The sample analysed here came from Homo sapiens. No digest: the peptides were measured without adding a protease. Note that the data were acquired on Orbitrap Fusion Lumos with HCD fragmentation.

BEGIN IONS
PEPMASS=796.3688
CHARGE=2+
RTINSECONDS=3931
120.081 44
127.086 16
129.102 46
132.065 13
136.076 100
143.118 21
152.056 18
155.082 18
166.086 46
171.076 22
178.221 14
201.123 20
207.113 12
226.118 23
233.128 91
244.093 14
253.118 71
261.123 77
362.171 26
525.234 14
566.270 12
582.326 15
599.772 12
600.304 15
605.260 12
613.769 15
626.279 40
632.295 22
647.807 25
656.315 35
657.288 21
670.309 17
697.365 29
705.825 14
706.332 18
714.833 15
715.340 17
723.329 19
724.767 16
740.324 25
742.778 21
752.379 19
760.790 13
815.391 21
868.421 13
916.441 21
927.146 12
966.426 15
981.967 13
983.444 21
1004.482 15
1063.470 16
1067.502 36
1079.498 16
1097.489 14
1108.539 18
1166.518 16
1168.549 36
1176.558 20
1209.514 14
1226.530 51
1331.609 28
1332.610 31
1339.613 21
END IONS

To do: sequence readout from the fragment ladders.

Taking the precursor at m/z 796.3688 with its charge of 2+, we get a neutral mass of 1590.723 Da.

Start at 19.018 (water plus a proton) and follow the y series from the C-terminus:
y1 166.086: +147.068 = F
y2 253.118: +87.032 = S
y? 1067.502: +814.384 = a gap, not read here
y? 1168.549: +101.047 = T
y? 1331.609: +163.060 = Y
Final y -> MH+: 260.12 = maybe L/I + M(+15.99), or P + Y; order not shown

b series from the N-terminal end, starting value H+ (1.007):
b2 261.123: +260.116 = maybe L/I + M(+15.99), or P + Y; order not shown
b4 525.234: +264.111 = maybe T + Y; order not shown
b6 740.324: +215.090 = maybe N + T, or Q + S; order not shown
b7 868.421: +128.097 = K
b8 983.444: +115.023 = D
b9 1097.489: +114.045 = N
b10 1226.530: +129.041 = E
b11 1339.613: +113.083 = L/I
The last b ion falls 234.11 short of MH+ minus water, which corresponds to maybe A + Y, or F + S, or H + P; order not shown

Result: (260.116 Da)YT(215.090 Da)KDNELSF, incomplete where a mass is shown. L = Leu or Ile.

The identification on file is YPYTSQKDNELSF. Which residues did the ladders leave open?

The gap of 260.116 is YP, calculated 260.116.
The gap of 215.090 is SQ, calculated 215.091.
Calculated mass 1590.720 Da; observed 1590.723 Da.

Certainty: 99%
Ion assignments:
166.086  y1
253.118  y2
1067.502  y9
1168.549  y10
1331.609  y11
714.833  y12++
261.123  b2
525.234  b4
740.324  b6
868.421  b7
983.444  b8
1097.489  b9
1226.530  b10
613.769  b10++
1339.613  b11
670.309  b11++
705.825  y12-H2O++
966.426  b8-NH3
1209.514  b10-NH3
605.260  b10-NH3++
233.128  a2
201.123  internal LS
244.093  internal NE
362.171  internal PYT
120.081  imm. F
136.076  imm. Y
706.332  y12-H2O++ iso1
715.340  y12++ iso1
1332.610  y11 iso1